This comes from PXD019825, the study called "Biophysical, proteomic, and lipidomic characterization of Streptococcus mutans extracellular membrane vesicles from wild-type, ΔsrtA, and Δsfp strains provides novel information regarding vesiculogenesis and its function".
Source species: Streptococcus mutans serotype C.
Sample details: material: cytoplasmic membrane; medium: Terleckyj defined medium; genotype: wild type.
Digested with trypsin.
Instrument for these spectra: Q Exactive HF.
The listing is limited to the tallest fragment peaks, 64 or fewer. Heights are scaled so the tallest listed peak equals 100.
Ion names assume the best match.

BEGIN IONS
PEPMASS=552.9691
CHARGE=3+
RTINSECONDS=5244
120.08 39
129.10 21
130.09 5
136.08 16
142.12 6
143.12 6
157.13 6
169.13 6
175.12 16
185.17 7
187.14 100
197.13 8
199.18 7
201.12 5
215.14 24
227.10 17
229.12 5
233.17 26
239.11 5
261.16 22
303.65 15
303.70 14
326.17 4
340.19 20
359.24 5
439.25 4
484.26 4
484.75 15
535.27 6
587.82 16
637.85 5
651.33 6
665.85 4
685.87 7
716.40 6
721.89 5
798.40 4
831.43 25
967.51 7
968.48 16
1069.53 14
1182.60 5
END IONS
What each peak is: 120.08 is Imm-F | 175.12 is y1 | 187.14 is a2 | 197.13 is b2-H2O | 201.12 is internal DL-CO | 215.14 is b2 | 229.12 is internal DL | 233.17 is internal IF-CO | 239.11 is internal TH | 261.16 is internal IF | 359.24 is y3 | 484.75 is y8^2+ | 535.27 is y9^2+ | 716.40 is y6 | 721.89 is y12^2+ | 831.43 is y7 | 968.48 is y8 | 1069.53 is y9
Best candidate: TIIFITHDLN(deam)EALR
Assignment confidence: very likely
Modifications: deamidation on N10
Chemical formula: C75H121N19O23
Theoretical neutral mass: 1655.8883 Da
Precursor error: -1.7 ppm
Cleavages seen: 7 of 13
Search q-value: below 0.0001
Protein: Quaternary amine transport ATP-binding protein (IGS65_002935, A0AAX1K3U8)
Location: 216-229
Protein's organism: Streptococcus mutans
Order not shown by the fragments: T1-I2, I3-I5, L9-E11, A12-L13